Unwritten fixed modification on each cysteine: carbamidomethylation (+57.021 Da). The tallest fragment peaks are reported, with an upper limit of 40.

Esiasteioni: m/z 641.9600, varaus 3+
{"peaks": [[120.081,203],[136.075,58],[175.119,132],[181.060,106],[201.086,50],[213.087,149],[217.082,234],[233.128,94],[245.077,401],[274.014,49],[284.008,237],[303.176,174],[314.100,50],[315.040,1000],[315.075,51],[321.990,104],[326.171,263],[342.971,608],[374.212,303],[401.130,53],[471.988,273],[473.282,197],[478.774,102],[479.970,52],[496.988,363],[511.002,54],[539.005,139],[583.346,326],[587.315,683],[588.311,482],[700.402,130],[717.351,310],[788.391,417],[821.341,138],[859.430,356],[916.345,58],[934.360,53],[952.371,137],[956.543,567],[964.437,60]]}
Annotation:
136.075  immonium Y
175.119  y1
217.082  a2
245.077  b2
303.176  y2
314.100  b3-H2O
374.212  y3
401.130  b4-H2O
473.282  y4
588.311  y5
717.351  y6
788.391  y7
821.341  b8
859.430  y8
934.360  b9-H2O
952.371  b9
First choice: DESSPYAAMLAAQ[+0.9840]DVAQR
Reliability: high, 99%
Mass error: -5.1 ppm | Explained intensity: 38% | Bonds covered: 11 of 17 | Residues the ladder does not order: D1-E2, S3-A8

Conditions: Material from Homo sapiens was analysed. The protease used was trypsin. These are HCD spectra.